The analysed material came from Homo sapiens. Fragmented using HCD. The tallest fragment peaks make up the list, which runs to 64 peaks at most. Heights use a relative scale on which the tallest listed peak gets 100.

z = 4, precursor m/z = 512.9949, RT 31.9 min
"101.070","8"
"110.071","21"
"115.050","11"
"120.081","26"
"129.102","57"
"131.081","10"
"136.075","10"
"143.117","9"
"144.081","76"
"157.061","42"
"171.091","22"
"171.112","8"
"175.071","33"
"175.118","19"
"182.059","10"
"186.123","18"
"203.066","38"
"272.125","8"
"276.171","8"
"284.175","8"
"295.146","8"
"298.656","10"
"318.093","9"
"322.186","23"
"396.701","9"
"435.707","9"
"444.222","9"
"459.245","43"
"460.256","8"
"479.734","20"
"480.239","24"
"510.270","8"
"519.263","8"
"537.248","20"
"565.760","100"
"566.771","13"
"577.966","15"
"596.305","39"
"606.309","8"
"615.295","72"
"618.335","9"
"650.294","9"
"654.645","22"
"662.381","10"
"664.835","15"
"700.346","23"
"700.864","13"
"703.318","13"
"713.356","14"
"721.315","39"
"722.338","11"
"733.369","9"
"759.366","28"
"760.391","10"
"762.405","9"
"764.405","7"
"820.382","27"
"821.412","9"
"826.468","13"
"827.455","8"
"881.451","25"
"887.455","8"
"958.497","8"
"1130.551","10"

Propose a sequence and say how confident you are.
  SDDGFKAVVGDAQYHHFR, 99%

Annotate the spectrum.
565.760,y9++
615.295,y10++
459.245,y3
596.305,y4
721.315,b7
203.066,b2
175.071,a2
759.366,y5
820.382,b8
120.081,immonium F
480.239,y7++ iso1
700.346,y12++
322.186,y2
654.645,y17+++
110.071,immonium H
479.734,y7++
537.248,y8++
175.118,y1
577.966,y15+++
664.835,y11++
298.656,y4++
136.075,immonium Y
435.707,y6-NH3++
143.117,int AV-CO
444.222,y6++
318.093,b3
171.112,int AV
101.070,immonium Q
276.171,int FK
272.125,int VGD